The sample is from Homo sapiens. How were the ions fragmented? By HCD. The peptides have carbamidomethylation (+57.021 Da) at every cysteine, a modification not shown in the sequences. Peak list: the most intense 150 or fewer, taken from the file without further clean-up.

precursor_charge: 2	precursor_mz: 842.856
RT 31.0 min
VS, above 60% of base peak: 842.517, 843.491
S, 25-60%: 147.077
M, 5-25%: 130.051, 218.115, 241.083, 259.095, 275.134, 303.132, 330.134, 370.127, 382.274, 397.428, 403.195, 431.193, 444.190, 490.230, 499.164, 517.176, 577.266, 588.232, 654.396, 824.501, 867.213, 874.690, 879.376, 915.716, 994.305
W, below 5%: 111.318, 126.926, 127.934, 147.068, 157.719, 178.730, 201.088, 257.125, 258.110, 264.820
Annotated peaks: 147.077 = y1, 218.115 = y2, 275.134 = y3, 403.195 = y4, 490.230 = y5, 577.266 = y6, 879.376 = y9, 259.095 = b2, 517.176 = b4, 130.051 = y1-NH3, 201.088 = y2-NH3, 257.125 = y3-H2O, 258.110 = y3-NH3, 241.083 = b2-H2O, 370.127 = b3-H2O, 499.164 = b4-H2O, 303.132 = internal-SSQ, 330.134 = internal-EEA, 431.193 = internal-QSSQ
Likeliest peptide: EEEEAFASSQSSQGAQ (0.99)
Modifications: none
Calculated monoisotopic mass: 1683.6860 Da
Backbone bonds with an ion: 9 of 15
Observed mass: 1683.697 Da
Order not shown by the fragments: A5-A7, S8-Q10